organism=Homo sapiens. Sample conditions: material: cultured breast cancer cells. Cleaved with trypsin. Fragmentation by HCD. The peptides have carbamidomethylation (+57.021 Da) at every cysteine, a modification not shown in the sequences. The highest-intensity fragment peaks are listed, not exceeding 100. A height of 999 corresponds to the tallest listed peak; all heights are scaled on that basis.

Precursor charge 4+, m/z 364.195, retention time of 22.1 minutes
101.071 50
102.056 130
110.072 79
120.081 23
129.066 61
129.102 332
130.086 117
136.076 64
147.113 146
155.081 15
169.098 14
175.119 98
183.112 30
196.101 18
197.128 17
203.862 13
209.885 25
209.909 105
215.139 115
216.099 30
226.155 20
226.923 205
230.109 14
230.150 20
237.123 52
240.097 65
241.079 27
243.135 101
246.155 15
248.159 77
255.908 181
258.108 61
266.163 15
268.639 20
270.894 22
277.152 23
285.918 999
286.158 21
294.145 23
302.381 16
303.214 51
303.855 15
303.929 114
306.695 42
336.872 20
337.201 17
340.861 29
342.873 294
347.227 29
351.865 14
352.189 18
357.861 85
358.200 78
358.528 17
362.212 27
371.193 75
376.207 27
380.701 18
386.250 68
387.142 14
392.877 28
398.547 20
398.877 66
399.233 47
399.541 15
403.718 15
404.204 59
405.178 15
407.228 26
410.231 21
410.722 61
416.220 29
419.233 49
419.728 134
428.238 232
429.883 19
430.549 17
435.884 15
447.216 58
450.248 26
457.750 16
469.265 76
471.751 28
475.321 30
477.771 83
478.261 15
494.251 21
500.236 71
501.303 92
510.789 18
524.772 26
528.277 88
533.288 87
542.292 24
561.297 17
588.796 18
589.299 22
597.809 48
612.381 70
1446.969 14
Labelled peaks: 147.113 y1 +K, 248.159 y2 +T, 347.227 y3 +V, 475.321 y4 +K, 612.381 y5 +H, 306.695 y5²⁺, 428.238 y7²⁺ +NE, 477.771 y8²⁺ +V, 542.292 y9²⁺ +E, 243.135 b2 +LE, 371.193 b3 +Q, 500.236 b4 +E, 129.102 y1-H2O, 130.086 y1-NH3, 230.150 y2-H2O, 362.212 y6-H2O²⁺, 419.233 y7-H2O²⁺, 419.728 y7-NH3²⁺, 469.265 y8-NH3²⁺, 533.288 y9-H2O²⁺, 597.809 y10-NH3²⁺, 215.139 a2, 101.071 Q immonium, 102.056 E immonium, 110.072 H immonium
ID: LEQEVNEHKVTK (99%)
Modifications: none
Explained intensity: 35%
Bond coverage: 9 of 11
From protein: Rho-associated protein kinase 1 (ROCK1, Q13464)
Taxon: Homo sapiens
Precursor neutral mass: 1452.751 Da